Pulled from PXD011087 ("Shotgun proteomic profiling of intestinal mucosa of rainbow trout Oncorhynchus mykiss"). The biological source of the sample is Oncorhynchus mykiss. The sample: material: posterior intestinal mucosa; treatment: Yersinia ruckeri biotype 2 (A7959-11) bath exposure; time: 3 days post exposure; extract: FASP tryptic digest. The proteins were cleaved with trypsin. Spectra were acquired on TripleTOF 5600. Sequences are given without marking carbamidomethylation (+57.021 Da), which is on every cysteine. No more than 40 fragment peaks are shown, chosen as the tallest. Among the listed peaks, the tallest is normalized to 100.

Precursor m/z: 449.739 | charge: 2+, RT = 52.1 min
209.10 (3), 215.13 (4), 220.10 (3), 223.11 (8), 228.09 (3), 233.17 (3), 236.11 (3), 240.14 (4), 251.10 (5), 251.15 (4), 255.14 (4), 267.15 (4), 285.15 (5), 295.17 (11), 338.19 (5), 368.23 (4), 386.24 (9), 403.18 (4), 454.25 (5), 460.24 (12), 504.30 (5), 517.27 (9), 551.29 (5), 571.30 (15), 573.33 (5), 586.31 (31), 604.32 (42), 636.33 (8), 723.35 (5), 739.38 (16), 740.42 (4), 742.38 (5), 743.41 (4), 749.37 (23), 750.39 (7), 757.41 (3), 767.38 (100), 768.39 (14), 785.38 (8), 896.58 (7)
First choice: KGTVMSYL
Reliability: fairly confident
Monoisotopic mass: 897.4630 Da | Observed mass: 897.463 Da
Labelled peaks: y2 295.17, b4 386.24, b5 517.27, b6 604.32, b7 767.38, b4-H2O 368.23, b6-H2O 586.31, b7-H2O 749.37